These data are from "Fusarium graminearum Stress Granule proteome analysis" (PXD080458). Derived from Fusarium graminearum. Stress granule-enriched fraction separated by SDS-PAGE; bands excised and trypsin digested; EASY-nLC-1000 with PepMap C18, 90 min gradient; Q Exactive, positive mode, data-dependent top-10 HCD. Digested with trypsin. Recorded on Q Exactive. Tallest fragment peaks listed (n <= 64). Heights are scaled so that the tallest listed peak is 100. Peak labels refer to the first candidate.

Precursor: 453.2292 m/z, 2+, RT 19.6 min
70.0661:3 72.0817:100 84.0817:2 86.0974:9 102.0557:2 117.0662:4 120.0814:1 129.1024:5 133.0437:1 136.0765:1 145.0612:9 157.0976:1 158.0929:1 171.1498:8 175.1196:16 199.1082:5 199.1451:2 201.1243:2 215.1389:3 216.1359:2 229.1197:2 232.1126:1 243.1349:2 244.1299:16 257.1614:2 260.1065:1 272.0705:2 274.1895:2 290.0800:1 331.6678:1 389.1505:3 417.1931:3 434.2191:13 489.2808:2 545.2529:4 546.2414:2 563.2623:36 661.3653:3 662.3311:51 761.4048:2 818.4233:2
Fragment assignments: V immonium (72.0817); E immonium (102.0557); a2 (117.0662); int. GV-CO (129.1024); C(cam) immonium (133.0437); b2 (145.0612); int. GV (157.0976); y1-NH3 (158.0929); int. VV-CO (171.1498); y1 (175.1196); int. VV (199.1451); int. VE-CO (201.1243); a3 (216.1359); int. VE (229.1197); int. C(cam)V-CO (232.1126); b3 (244.1299); y2-NH3 (257.1614); int. C(cam)V (260.1065); int. EC(cam)-H2O (272.0705); y2 (274.1895); int. EC(cam) (290.0800); y5^2 (331.6678); int. VEC(cam) (389.1505); y3-NH3 (417.1931); y3 (434.2191); y4-H2O (545.2529); y4-NH3 (546.2414); y4 (563.2623); y5 (662.3311); y6 (761.4048); y7 (818.4233)
Candidate sequences:
1. SGVVEC(cam)VR | very strong
Modified residues: carbamidomethylation on C6 | Theoretical neutral mass: 904.4437 Da | Matched intensity: 90% | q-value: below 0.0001 | Source protein: Peptidase M24 domain-containing protein (FUG_LOCUS245033, A0A2H3FHM6) | Residues: 310-317